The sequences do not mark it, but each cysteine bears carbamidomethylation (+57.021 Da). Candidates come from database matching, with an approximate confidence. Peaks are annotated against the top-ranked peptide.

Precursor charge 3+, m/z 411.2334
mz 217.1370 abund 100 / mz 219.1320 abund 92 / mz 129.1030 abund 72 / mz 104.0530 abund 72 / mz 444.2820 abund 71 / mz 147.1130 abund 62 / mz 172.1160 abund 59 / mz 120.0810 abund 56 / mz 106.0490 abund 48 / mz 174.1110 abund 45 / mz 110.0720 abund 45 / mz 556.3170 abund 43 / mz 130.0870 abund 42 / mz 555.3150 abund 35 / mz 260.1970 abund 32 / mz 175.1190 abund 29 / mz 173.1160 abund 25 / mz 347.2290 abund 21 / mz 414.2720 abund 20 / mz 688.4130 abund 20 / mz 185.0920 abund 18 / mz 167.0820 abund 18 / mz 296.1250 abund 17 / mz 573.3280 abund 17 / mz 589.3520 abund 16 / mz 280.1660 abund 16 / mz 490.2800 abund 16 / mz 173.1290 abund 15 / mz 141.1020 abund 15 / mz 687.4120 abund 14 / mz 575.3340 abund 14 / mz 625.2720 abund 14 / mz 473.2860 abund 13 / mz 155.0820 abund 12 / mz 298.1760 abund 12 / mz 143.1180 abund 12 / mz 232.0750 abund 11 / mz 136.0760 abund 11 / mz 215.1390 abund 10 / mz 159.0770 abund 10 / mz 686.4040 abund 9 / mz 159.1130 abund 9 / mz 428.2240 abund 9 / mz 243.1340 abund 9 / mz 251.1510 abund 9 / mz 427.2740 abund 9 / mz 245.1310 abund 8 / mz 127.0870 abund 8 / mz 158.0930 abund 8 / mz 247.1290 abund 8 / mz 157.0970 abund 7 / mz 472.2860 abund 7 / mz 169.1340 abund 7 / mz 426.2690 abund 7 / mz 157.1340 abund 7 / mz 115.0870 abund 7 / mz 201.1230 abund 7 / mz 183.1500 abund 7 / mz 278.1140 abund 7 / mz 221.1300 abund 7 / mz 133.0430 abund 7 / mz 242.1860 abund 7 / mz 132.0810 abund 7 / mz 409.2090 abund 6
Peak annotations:
147.11: y1 +K
260.20: y2 +I
414.27: y4 +GP
428.22: b5
129.10: y1-H2O
130.09: y1-NH3
242.19: y2-H2O
120.08: imm. F
Putative peptide: KNAGGFGSVGPIK, 0.90
Matched intensity: 21% | Bond coverage: 4 of 12 | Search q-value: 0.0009 | Organism: Neurospora crassa | Measured neutral mass: 1230.678 Da | Residues the ladder does not order: K1-G5, F6-V9, G10-P11

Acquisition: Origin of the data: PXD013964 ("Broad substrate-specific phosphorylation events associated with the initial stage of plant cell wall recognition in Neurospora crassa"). The sample analysed here came from Neurospora crassa. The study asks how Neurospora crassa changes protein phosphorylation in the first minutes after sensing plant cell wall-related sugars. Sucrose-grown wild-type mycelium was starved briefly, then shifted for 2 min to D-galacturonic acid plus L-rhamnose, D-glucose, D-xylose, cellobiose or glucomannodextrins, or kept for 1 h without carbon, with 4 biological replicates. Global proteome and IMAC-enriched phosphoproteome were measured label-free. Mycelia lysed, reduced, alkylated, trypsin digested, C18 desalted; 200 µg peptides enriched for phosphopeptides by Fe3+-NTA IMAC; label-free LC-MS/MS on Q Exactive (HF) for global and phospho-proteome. Experimental condition: strain: FGSC 2489; genotype: wild type; medium: Vogel's salts, pre-grown on 2% sucrose; treatment: D-galacturonic acid + L-rhamnose; dose: 1 mM each; time: 2 minute. Digestion enzyme: trypsin.